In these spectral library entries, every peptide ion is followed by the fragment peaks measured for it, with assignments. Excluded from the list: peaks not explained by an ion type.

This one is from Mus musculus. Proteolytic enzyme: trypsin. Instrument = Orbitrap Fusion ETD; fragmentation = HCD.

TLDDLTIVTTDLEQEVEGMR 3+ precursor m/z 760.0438
```text
175.119,54.8% "y1"
183.113,19.6% "int(VT-18)"
187.144,93.8% "a2"
201.124,47.6% "int(VT)"
213.160,20.6% "int(IV)"
215.139,66.2% "b2"
217.082,26.8% "int(TD)"
229.118,21.3% "int(LD)"
243.134,21.0% "int(LE)"
330.168,39.8% "b3"
344.147,25.6% "int(LDD)"
363.182,75.2% "y3"
415.695,18.9% "y7-18^2"
427.184,39.8% "b4-18"
445.196,60.3% "b4"
492.225,61.0% "y4"
540.270,35.3% "b5-18"
558.281,28.4% "b5"
591.295,82.2% "y5"
641.315,63.8% "b6-18"
659.322,27.4% "b6"
720.338,75.6% "y6"
754.396,32.5% "b7-18"
830.381,39.2% "y7-18"
831.374,44.2% "y7-17"
848.396,100.0% "y7"
959.414,25.1% "y8-18"
977.442,77.1% "y8"
1090.533,56.1% "y9"
1170.597,18.3% "b11-18"
1205.541,47.2% "y10"
1306.596,21.5% "y11"
1407.648,29.5% "y12"
```
How sure: very strong